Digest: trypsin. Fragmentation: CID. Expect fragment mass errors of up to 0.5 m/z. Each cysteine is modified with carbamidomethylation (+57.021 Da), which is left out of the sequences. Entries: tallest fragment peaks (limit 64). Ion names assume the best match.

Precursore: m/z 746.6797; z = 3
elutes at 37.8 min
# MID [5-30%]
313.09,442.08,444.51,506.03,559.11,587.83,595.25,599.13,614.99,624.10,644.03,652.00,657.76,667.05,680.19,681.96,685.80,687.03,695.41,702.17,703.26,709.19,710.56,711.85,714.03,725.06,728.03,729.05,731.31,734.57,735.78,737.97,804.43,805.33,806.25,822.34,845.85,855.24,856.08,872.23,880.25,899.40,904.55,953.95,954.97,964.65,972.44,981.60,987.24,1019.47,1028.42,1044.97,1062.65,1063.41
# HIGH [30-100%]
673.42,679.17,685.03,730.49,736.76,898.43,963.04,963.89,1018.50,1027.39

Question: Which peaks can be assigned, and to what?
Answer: 444.51 -> y7++; 559.11 -> y9++; 855.24 -> y14++; 1027.39 -> y17++; 709.19 -> y18+++; 313.09 -> b3; 442.08 -> b4; 804.43 -> b14++

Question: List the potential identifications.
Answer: LAQESTM[Oxidation]DTENDKQQLNEK [0.99]

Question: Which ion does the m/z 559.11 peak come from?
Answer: m/z 559.11 is y9++: the last 9 residues (NDKQQLNEK), charge 2+.